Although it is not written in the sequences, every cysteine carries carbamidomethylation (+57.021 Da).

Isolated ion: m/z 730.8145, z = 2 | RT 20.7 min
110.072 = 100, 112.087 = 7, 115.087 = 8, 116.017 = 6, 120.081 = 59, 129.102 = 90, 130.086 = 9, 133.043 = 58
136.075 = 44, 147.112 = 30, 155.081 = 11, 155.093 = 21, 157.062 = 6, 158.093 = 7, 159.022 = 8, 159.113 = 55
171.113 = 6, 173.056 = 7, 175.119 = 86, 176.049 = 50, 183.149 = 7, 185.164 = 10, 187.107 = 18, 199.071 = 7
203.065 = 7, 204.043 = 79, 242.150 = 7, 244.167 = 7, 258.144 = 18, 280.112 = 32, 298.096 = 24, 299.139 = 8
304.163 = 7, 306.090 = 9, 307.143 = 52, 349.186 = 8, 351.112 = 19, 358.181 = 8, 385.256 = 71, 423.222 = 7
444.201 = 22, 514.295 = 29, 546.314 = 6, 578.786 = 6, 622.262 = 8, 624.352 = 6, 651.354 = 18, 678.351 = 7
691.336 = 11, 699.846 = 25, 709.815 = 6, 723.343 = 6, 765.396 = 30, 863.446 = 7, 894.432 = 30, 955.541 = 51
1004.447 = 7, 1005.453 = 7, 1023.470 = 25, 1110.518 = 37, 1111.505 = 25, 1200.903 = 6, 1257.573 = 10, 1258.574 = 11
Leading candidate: [+43.0058]-CFSEENHEPLR
Match probability: 99%
Modifications: carbamylation on the N-terminus
Molecular formula: C60H89N19O22S
Calculated mass: 1459.6150 Da
Source protein: Vacuolar protein sorting-associated protein 35 (VPS35, Q96QK1)
Residues the ladder does not order: P9-L10
Labelled peaks:
imm H 110.072
imm R-NH3 112.087
imm F 120.081
imm C(cam) 133.043
y1-NH3 158.093
y1 175.119
a1 176.049
b1 204.043
b2 351.112
y3 385.256
y4 514.295
y5 651.354
y6 765.396
y7 894.432
y8-H2O 1005.453
y8 1023.470
y9 1110.518
y10 1257.573
y10 isotope 1258.574

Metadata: The sample was obtained from Homo sapiens. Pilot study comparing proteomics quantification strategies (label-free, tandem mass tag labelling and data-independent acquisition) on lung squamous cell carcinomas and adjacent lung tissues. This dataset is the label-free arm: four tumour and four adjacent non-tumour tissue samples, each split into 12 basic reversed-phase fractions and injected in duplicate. Experimental condition: material: lung tissue; clinical group: lung squamous cell carcinoma tumor; method: label-free LC-MS/MS, Q Exactive, basic reversed-phase fractionation; fraction: bRPLC fraction 10. Proteolysis: trypsin. For these spectra the fragmentation method was HCD.